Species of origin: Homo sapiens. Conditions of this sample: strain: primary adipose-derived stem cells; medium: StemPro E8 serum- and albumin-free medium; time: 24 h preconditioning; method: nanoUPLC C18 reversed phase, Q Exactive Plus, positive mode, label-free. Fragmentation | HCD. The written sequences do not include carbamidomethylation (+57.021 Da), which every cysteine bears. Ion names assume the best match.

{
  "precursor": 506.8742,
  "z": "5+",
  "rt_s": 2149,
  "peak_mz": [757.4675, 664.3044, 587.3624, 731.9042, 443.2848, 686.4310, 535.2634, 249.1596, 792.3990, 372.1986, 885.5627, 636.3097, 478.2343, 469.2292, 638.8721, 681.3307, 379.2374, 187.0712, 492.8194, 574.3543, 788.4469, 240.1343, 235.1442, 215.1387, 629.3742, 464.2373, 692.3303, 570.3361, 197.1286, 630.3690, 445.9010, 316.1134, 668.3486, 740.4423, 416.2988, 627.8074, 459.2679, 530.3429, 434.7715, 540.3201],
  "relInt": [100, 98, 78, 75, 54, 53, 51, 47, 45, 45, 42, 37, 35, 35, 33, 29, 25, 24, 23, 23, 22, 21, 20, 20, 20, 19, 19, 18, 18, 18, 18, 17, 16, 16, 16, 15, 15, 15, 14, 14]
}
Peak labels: 416.2988 y(3) +LRK, 530.3429 y(4) +N, 587.3624 y(5) +G, 686.4310 y(6) +V, 757.4675 y(7) +A, 379.2374 y(7)^2, 885.5627 y(8) +K, 443.2848 y(8)^2, 492.8194 y(9)^2 +V, 574.3543 y(10)^2 +Y, 638.8721 y(11)^2 +E, 731.9042 y(13)^2 +GE, 788.4469 y(14)^2 +L, 372.1986 b(3) +RNT, 535.2634 b(4) +Y, 664.3044 b(5) +E, 792.3990 b(6) +K, 478.2343 b(7)^2 +Y, 627.8074 b(10)^2 +LGE, 692.3303 b(11)^2 +E, 570.3361 y(5)-17, 740.4423 y(7)-17, 434.7715 y(8)-17^2, 469.2292 b(7)-18^2, 636.3097 a(5), 187.0712 int GE, 316.1134 int GEE
Suggested sequence: RNTYEKYLGEEYVKAVGNLRK
ID confidence: firm
Next best: none
Modifications: none | Precursor error: +0.3 ppm | Intensity explained: 79% | Protein: Serotransferrin (TF, P02787) | Position in protein: 663-683 | Precursor neutral mass: 2529.335 Da | Order not shown by the fragments: R1-T3, G9-E10, L19-K21